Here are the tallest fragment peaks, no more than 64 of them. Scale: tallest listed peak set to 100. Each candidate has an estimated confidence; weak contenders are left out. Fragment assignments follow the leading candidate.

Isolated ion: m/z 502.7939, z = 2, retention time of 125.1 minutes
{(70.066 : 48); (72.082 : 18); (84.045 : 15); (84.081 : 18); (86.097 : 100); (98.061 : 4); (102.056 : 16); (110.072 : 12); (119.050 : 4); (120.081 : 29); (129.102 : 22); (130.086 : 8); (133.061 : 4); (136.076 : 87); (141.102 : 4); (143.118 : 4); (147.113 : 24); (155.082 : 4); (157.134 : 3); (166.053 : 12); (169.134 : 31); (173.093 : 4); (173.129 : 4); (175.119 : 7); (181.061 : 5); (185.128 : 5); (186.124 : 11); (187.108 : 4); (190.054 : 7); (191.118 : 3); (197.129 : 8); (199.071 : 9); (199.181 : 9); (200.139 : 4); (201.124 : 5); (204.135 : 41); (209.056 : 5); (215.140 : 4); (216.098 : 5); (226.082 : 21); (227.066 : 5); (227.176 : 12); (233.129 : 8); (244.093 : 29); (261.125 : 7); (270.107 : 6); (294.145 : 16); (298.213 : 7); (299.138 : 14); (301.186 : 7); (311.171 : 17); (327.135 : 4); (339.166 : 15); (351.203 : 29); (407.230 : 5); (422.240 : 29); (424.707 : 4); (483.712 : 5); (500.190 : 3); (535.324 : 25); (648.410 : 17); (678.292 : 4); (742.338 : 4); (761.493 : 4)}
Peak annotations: 147.113 -> y1 +K; 204.135 -> y2 +G; 351.203 -> y3 +F; 422.240 -> y4 +A; 535.324 -> y5 +L; 648.410 -> y6 +L; 761.493 -> y7 +I; 244.093 -> b2 +EN; 129.102 -> y1-H2O; 130.086 -> y1-NH3; 186.124 -> y2-H2O; 187.108 -> y2-NH3; 226.082 -> b2-H2O; 227.066 -> b2-NH3; 339.166 -> b3-H2O; 102.056 -> a1; 216.098 -> a2; 157.134 -> int LA-CO; 185.128 -> int LA; 199.181 -> int IL-CO; 227.176 -> int IL; 298.213 -> int LLA; 84.045 -> imm. E-H2O; 84.081 -> imm. K-NH3; 86.097 -> imm. L/I; 120.081 -> imm. F
Likeliest peptide: ENILLAFGK, 0.99
PTMs: none; Calculated monoisotopic mass: 1003.5702 Da; Intensity explained: 56%; Cleavages seen: 7 of 8; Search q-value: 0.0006; Protein's organism: Caenorhabditis elegans; Residues the ladder does not order: E1-N2

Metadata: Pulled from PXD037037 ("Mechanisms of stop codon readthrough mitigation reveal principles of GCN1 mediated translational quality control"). The study's record names Caenorhabditis elegans and Homo sapiens. Digestion of the proteins employed trypsin. Instrument used: Q Exactive HF. Fragmentation used: HCD.